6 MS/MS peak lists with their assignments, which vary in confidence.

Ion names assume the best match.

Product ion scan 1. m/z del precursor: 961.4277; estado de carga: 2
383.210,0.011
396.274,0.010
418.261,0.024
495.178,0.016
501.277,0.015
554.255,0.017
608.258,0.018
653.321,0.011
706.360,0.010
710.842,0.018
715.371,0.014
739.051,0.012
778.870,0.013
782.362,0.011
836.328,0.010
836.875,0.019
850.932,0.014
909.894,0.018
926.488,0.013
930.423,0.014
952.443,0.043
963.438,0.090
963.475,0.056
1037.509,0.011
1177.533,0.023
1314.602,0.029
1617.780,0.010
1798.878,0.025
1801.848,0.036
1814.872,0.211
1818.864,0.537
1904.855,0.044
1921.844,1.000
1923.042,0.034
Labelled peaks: 418.261 y4 | 1177.533 y12 | 1314.602 y13 | 778.870 y15^2 | 495.178 b4 | 608.258 b5 | 715.371 y7-H2O | 1921.844 precursor
Proposed sequence: SYDEIHGQDSGAEDSIAK
ID confidence: 80%
Lower-ranked matches: n/a

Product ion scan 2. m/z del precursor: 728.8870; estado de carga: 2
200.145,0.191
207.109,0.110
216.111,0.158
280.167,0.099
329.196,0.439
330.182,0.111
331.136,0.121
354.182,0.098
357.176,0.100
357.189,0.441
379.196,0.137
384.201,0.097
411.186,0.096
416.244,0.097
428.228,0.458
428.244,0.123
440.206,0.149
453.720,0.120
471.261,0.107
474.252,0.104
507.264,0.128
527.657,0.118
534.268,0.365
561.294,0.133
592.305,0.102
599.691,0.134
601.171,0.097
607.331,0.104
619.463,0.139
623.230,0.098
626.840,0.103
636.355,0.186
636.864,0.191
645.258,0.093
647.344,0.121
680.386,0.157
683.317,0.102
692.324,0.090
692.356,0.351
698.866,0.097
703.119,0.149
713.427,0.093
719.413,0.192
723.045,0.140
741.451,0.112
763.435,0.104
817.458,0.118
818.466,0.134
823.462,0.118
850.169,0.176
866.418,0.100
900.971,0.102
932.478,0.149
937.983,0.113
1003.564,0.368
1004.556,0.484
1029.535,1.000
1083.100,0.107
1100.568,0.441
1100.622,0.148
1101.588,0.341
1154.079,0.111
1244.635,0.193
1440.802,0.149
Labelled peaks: 534.268 y4 | 647.344 y5 | 817.458 y7 | 932.478 y8 | 1029.535 y9 | 1100.568 y10 | 607.331 y11^2 | 357.189 b2 | 428.228 b3 | 507.264 b4-H2O | 216.111 a1 | 329.196 a2
Proposed sequence: [Carbamidomethyl]-WLAPDGLIFPDR
ID confidence: 90%
Lower-ranked matches: n/a
Modifications: carbamidomethylation on the N-terminus | Protein match: Protein arginine N-methyltransferase 1 (Prmt1, Q9JIF0) | Location: 184-195 | Residues whose order the peaks leave open: G6-L7, F9-R12

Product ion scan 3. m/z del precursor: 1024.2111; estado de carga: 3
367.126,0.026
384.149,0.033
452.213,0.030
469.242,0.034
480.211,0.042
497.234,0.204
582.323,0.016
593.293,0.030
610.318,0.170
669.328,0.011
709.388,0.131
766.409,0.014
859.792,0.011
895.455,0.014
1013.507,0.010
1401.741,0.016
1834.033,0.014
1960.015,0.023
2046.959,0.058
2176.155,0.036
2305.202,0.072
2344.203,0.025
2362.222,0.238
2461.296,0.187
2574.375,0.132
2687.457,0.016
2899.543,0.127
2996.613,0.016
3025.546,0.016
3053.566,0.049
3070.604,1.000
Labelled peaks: 2176.155 y19 | 2305.202 y20 | 2362.222 y21 | 2461.296 y22 | 2574.375 y23 | 2687.457 y24 | 1401.741 y25^2 | 2899.543 y26 | 384.149 b3 | 497.234 b4 | 610.318 b5 | 709.388 b6 | 766.409 b7 | 895.455 b8 | 2344.203 y21-H2O | 367.126 b3-NH3 | 480.211 b4-NH3 | 593.293 b5-NH3 | 469.242 a4 | 582.323 a5 | 3070.604 precursor
Proposed sequence: [Carbamidomethyl]-NPDILVGENDLTALSYLHEPAVLHNLR
ID confidence: 35%
Lower-ranked matches: n/a

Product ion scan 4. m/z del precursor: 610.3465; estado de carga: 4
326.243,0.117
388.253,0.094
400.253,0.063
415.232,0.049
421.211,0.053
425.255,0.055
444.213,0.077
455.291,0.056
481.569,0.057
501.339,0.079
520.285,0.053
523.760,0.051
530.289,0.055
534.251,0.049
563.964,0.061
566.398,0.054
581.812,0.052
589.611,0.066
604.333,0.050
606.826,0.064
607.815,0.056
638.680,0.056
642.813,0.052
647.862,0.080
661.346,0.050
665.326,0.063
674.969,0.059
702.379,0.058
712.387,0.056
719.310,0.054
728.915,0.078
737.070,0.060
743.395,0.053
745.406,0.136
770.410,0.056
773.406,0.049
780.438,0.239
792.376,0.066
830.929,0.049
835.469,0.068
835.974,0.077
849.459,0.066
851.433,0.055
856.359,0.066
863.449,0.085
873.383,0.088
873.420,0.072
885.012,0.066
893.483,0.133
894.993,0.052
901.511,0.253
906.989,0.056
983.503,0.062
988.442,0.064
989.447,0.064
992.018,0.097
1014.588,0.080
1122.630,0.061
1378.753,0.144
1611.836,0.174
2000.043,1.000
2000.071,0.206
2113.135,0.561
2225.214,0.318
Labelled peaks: 388.253 y3 | 501.339 y4 | 745.406 y6 | 901.511 y8 | 1014.588 y9 | 835.469 y14^2 | 2000.043 y17 | 2113.135 y18 | 780.438 y20^3 | 326.243 b3 | 992.018 y17-NH3^2 | 835.974 y14^2 iso1
Proposed sequence: VLLLSQDYGKH[Carbamidomethyl]LLGVEDLLQK
ID confidence: 25%
Lower-ranked matches: VLLLSQDYGK[Carbamidomethyl]HLLGVEDLLQK (15%)

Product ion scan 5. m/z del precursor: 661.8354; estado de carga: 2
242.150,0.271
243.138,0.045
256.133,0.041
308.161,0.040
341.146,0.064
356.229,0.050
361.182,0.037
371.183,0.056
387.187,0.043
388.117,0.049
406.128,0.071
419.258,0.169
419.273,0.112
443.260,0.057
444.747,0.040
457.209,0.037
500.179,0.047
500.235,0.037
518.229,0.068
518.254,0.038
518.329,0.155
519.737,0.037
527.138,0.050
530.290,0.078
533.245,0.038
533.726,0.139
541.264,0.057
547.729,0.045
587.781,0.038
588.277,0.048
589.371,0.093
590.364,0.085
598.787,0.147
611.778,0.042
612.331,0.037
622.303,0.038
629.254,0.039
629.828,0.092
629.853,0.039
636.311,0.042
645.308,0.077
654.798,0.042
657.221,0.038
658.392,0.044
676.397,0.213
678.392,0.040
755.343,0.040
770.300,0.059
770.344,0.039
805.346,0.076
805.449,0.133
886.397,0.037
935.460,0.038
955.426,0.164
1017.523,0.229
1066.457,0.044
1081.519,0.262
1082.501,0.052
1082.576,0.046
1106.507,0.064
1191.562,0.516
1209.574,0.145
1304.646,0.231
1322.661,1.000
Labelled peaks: 419.258 y3 | 518.329 y4 | 589.371 y5 | 676.397 y6 | 805.449 y7 | 1081.519 y9 | 541.264 y9^2 | 1209.574 y10 | 242.150 b2 | 518.229 b4 | 805.346 b7 | 658.392 y6-H2O | 935.460 y8-NH3 | 1017.523 y9-CH4SO | 1191.562 y10-H2O | 629.254 b5-H2O | 886.397 b8-H2O | 1322.661 precursor | 356.229 internal AVK[Carbamidomethyl] | 387.187 internal ESAV | 388.117 internal EM[Oxidation]E-H2O | 406.128 internal EM[Oxidation]E | 443.260 internal SAVK[Carbamidomethyl]
Proposed sequence: LQEM[Oxidation]ESAVK[Carbamidomethyl]SK
ID confidence: 70%
Lower-ranked matches: LQEM[Oxidation]ESAVKSK[Carbamidomethyl] (5%)

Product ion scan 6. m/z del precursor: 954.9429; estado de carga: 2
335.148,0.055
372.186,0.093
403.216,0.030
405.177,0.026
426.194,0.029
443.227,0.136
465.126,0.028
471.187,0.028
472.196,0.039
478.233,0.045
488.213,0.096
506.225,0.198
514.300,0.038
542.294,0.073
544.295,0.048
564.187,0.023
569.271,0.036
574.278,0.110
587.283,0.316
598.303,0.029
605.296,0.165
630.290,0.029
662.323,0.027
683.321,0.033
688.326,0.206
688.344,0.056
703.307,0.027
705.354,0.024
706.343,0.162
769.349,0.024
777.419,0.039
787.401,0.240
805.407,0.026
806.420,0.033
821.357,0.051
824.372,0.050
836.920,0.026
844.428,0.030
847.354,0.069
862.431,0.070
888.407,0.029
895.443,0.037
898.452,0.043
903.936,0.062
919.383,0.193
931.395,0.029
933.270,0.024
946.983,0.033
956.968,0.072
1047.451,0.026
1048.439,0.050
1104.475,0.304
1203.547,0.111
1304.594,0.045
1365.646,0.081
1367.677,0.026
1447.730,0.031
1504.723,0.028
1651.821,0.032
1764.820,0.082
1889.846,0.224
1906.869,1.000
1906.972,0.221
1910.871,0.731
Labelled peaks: 335.148 y2 | 574.278 y5 | 688.326 y6 | 919.383 y8 | 1047.451 y9 | 1104.475 y10 | 1203.547 y11 | 1304.594 y12 | 1504.723 y14 | 1764.820 y16 | 405.177 b3 | 506.225 b4 | 605.296 b5 | 706.343 b6 | 805.407 b7 | 862.431 b8 | 488.213 b4-H2O | 587.283 b5-H2O | 787.401 b7-H2O | 844.428 b8-H2O | 478.233 a4 | 777.419 a7
Proposed sequence: [Carbamidomethyl]-SPYTVTVGQAC[Carbamidomethyl]NPAAC[Carbamidomethyl]R
ID confidence: 90%
Lower-ranked matches: n/a
Modifications: carbamidomethylation on the N-terminus, carbamidomethylation on C11 and carbamidomethylation on C16 | Protein match: Filamin-A (Flna, Q8BTM8) | Location: 468-484 | Residues whose order the peaks leave open: P2-Y3, A10-C11, P13-A15, C16-R17

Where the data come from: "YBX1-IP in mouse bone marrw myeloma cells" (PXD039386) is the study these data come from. Sample source (organism): Mus musculus. Cell lysis, YBX1 immunoprecipitation, SDS-PAGE, in-gel reduction (DTT), alkylation (iodoacetamide) and trypsin digestion, peptide extraction with acetonitrile/formic acid; LC-MS/MS on Q Exactive HF. The protease used was trypsin. Instrument: Q Exactive HF; fragmentation: CID.